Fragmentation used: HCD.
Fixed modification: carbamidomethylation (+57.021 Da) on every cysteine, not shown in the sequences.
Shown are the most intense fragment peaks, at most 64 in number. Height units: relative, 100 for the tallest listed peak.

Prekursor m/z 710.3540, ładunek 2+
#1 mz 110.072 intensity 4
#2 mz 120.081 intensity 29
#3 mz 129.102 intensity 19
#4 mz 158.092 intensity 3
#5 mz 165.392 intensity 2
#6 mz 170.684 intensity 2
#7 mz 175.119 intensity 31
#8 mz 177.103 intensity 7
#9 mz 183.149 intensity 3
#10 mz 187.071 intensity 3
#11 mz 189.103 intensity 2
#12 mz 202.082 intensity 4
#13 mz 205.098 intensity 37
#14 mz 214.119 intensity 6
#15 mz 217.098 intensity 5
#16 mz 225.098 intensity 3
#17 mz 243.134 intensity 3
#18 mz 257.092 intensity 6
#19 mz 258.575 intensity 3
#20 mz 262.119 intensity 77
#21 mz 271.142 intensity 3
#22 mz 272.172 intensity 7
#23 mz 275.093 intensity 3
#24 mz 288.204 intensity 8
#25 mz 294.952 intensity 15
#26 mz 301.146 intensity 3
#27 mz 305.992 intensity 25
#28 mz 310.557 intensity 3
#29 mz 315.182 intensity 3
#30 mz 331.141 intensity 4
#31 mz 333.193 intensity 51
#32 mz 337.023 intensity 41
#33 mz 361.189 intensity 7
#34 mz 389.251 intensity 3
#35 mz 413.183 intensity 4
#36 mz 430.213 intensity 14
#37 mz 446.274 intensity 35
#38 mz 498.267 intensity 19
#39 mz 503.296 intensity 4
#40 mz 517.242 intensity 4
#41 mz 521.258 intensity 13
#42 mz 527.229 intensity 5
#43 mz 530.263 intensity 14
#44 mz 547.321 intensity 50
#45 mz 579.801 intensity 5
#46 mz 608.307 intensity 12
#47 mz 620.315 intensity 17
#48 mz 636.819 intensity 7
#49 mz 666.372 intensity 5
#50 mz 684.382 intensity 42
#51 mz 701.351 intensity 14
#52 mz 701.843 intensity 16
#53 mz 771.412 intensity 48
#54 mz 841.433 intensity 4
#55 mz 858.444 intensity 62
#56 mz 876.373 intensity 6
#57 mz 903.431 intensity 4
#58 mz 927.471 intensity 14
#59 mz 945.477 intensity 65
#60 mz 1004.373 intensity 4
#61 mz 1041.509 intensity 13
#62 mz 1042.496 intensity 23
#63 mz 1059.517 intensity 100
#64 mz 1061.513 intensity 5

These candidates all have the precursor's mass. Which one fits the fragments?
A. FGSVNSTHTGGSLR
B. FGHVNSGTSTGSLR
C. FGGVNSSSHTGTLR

C

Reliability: very high
Peak assignments: 1059.517 y10 | 262.119 b3 | 945.477 y9 | 858.444 y8 | 333.193 a4 | 547.321 y5 | 771.412 y7 | 684.382 y6 | 205.098 b2 | 446.274 y4 | 175.119 y1 | 120.081 imm F | 1042.496 y10-17 | 701.843 prec-17(2+) | 701.351 prec-18(2+) | 927.471 y9-18 | 530.263 y10(2+) | 1041.509 y10-18 | 521.258 y10-18(2+) | 608.307 y12(2+) | 288.204 y2 | 177.103 a2 | 361.189 b4 | 636.819 y13(2+) | 214.119 internal VN | 579.801 y11(2+) | 666.372 y6-18 | 202.082 internal NS | 110.072 imm H | 158.092 y1-17 | 271.142 internal GVN | 389.251 y3 | 225.098 internal SH